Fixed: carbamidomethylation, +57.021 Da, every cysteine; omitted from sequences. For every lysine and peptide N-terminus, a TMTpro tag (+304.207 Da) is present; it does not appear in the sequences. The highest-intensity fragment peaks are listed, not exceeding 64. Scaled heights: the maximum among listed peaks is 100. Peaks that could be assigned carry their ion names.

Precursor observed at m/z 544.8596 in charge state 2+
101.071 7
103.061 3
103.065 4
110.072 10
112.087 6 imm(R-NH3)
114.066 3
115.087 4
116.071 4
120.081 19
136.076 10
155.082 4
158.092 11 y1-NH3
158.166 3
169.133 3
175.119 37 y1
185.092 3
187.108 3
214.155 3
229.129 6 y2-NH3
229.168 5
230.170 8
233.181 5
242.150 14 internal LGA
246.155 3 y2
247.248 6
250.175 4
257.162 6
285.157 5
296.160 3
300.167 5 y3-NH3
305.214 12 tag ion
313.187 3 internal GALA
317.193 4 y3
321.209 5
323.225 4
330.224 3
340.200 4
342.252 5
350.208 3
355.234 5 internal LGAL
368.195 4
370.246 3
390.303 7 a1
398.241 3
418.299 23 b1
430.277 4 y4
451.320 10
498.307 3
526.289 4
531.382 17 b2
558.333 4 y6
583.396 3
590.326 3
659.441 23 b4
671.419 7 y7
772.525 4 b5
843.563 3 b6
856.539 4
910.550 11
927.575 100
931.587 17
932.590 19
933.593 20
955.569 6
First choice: LLGALAAR, probability 0.80; LIQIAAR, probability 0.05
Measured neutral mass: 1087.705 Da

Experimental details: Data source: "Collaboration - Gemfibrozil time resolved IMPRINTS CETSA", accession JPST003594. Source organism: Homo sapiens. Sample details: strain: PC3; fraction: 18. Peptides were generated by digestion with trypsin. The instrument in this experiment was Q Exactive; ions were fragmented by HCD.